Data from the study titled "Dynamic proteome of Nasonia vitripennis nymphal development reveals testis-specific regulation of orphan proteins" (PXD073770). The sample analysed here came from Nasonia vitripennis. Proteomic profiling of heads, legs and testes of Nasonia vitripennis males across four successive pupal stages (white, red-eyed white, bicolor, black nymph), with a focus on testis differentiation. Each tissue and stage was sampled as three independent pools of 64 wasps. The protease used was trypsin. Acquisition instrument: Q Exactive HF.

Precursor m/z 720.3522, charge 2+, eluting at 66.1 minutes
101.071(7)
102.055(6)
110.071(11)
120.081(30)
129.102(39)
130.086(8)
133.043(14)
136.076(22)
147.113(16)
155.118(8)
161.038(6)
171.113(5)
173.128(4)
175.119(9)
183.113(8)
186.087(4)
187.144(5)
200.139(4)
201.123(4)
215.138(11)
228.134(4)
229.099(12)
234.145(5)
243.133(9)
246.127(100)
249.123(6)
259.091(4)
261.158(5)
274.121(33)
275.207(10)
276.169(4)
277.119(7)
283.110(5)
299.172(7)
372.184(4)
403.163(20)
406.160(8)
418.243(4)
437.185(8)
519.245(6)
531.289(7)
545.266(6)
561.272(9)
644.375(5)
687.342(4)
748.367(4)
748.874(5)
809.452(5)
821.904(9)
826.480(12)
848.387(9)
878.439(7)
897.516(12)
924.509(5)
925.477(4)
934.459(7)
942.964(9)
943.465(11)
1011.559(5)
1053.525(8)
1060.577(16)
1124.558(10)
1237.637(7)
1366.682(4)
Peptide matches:
- EAFTGILM[Oxidation]PGMEK (85%)
- other (15%)
Chemical formula: C63H102N14O20S2
Monoisotopic mass: 1438.6836 Da
Mass error: +4.3 ppm
Matched intensity: 17%
Order not fixed by the main ion series: E1-G5, I6-M8, P9-E12
Labelled peaks:
- 102.055: a1
- 120.081: imm F
- 129.102: y1-H2O
- 130.086: y1-NH3
- 147.113: y1
- 561.272: y5
- 934.459: y8